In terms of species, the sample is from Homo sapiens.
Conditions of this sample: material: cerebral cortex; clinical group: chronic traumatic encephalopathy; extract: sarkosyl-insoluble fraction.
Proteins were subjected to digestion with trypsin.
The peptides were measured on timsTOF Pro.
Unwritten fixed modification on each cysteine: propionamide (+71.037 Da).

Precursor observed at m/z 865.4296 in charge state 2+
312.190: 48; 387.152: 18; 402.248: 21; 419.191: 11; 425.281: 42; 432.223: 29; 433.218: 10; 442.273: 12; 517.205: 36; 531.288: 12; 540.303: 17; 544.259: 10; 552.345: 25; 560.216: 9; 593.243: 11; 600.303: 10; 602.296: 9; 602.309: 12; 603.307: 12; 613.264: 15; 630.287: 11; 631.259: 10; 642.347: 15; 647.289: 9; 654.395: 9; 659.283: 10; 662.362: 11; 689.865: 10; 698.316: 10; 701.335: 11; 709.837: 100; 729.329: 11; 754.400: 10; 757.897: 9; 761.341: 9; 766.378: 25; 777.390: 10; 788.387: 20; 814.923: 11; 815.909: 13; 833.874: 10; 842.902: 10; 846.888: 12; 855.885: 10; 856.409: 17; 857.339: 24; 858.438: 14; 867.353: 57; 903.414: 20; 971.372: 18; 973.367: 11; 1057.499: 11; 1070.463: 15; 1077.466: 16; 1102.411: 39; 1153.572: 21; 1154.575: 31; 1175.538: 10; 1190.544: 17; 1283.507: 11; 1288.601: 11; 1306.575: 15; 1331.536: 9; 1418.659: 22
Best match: TPLIDLCDGQADQAAK [99%]
PTMs: only the fixed ones
Error: +5.4 ppm
Intensity explained: 32%
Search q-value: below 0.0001
From protein: Constitutive coactivator of PPAR-gamma-like protein 1 (FAM120A, Q9NZB2)
Protein's organism: Homo sapiens
Measured neutral mass: 1728.845 Da
Stretches of unproven order: T1-P2, G9-Q10, A11-K16
Ions assigned:
mz,ion
709.837,y13++
312.190,b3+
425.281,b4+
766.378,y14++
1418.659,y13+
903.414,y9+
788.387,y8+
1190.544,y11+
856.409,p-H2O++
540.303,b5+
1077.466,y10+
603.307,y6+